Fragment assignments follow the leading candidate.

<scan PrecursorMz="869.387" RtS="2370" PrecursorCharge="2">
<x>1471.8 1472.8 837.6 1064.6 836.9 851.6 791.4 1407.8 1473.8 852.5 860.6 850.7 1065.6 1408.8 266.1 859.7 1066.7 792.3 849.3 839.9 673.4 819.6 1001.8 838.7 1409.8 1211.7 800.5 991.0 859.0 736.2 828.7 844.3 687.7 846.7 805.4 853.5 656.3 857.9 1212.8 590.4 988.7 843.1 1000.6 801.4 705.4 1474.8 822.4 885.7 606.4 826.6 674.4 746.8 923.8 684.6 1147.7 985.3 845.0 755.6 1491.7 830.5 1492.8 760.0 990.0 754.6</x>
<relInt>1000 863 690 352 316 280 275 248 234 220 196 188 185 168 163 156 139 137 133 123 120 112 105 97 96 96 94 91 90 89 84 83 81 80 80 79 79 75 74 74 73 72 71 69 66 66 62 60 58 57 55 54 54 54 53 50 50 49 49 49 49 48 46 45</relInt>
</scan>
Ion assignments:
m/z 590.4: y6
m/z 705.4: y7
m/z 852.5: y8
m/z 1064.6: y10
m/z 1211.7: y11
m/z 606.4: y11++
m/z 1471.8: y13
m/z 800.5: y14++
m/z 266.1: b2
m/z 673.4: b5
m/z 1147.7: b9
m/z 1491.7: b13
m/z 791.4: y14-H2O++
m/z 656.3: b5-NH3
m/z 859.7: parent-H2O++
m/z 674.4: b5 isotope
m/z 853.5: y8 isotope
m/z 1065.6: y10 isotope
m/z 1212.8: y11 isotope
m/z 1472.8: y13 isotope
m/z 1492.8: b13 isotope
Match: HQPYFPDM(+15.99)DSSAVVK selected as M+1 (high)
PTMs: oxidation on M8
Elemental formula: C77H113N19O25S
Matched intensity: 45%
Bonds covered: 8 of 14
Protein match: Sentrin-specific protease 5 (SENP5, Q96HI0)
Order not fixed by the main ion series: P3-Y4, P6-D7, S10-V13, V14-K15

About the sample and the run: Sample species: Homo sapiens. Digestion protease: trypsin. Spectra were acquired by CID fragmentation; the instrument was LTQ Orbitrap Velos. Fragment tolerance: 0.5 m/z.